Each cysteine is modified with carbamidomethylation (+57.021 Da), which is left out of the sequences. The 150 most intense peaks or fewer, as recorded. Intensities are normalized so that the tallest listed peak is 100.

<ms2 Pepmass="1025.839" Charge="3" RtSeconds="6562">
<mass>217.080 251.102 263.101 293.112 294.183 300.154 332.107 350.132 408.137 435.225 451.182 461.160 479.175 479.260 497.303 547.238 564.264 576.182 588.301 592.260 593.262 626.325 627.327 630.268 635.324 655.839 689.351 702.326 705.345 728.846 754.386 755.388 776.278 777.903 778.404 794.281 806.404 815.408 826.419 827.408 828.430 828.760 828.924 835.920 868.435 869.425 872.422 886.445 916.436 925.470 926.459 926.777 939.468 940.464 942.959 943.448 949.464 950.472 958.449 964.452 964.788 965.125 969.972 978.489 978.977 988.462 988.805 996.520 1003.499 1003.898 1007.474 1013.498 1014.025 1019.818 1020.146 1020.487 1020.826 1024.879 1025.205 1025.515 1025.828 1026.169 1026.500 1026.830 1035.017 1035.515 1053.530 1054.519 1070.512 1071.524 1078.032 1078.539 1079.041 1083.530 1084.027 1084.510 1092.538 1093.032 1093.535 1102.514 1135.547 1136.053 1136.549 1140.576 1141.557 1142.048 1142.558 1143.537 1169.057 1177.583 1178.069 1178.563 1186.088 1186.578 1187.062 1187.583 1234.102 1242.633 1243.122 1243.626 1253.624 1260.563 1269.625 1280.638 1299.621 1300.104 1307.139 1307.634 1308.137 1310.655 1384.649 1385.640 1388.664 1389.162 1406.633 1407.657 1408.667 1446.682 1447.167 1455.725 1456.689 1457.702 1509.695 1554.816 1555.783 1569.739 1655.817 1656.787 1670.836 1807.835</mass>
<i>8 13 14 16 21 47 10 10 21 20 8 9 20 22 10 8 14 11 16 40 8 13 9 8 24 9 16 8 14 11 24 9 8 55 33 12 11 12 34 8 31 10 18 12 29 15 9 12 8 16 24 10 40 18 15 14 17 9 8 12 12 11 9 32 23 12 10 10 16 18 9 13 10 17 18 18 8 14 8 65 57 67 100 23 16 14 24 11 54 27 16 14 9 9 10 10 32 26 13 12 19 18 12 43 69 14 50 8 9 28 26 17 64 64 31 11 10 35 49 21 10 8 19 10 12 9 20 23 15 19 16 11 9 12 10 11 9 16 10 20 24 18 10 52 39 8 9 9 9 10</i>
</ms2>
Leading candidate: LADYEITDEKLDTIADKAMANGAFGQFK (near certain, 99%)
Modifications: none; Formula: C136H211N33O46S; Share of listed intensity explained: 39%; Bonds covered: 18 of 27; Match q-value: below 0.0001; From protein: YugJ (BATR1942_13530, A0ABN3ZCA4); Observed mass: 3074.495 Da; Stretches of unproven order: L1-D3, E9-K10, L11-I14, G22-A23, G25-Q26, F27-K28
Peak assignments: y2 = 294.18, y4 = 479.26, y5 = 626.33, y7 = 754.39, y8 = 868.44, y9 = 939.47, y10 = 1070.51, y11 = 1141.56, y12 = 1269.63, y12++ = 635.32, y13 = 1384.65, y14 = 1455.73, y18++ = 949.46, y20++ = 1078.03, y21++ = 1135.55, y22++ = 1186.09, y23++ = 1242.63, y24++ = 1307.14, y25++ = 1388.66, b3 = 300.15, b5 = 592.26, b6 = 705.35, b7 = 806.40, b18++ = 1003.50, y16-H2O++ = 826.42, y22-NH3++ = 1177.58, y23-NH3++ = 1234.10, b27-NH3++ = 1456.69, a5 = 564.26, parent-H2O+++ = 1019.82, TD internal = 217.08, YE internal = 293.11, ADY internal = 350.13, DYE internal = 408.14, ADYE internal = 479.18, b5 M+1 = 593.26, y5 M+1 = 627.33, y7 M+1 = 755.39, y9 M+1 = 940.46, parent-H2O+++ M+1 = 1020.15, parent-H2O+++ M+2 = 1020.49, parent-H2O+++ M+3 = 1020.83, y10 M+1 = 1071.52, y20++ M+1 = 1078.54, y20++ M+2 = 1079.04, y21++ M+1 = 1136.05, y21++ M+2 = 1136.55, y11 M+1 = 1142.56, y24++ M+1 = 1307.63, y24++ M+2 = 1308.14, y25++ M+1 = 1389.16

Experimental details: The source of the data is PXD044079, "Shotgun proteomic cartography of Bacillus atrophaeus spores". The sample material stems from Bacillus atrophaeus ATCC 9372. Sample details: strain: ATCC 9372; material: spores; extract: SDS-PAGE single band, trypsin digest. Digestion protease: trypsin. Instrument = Q Exactive HF.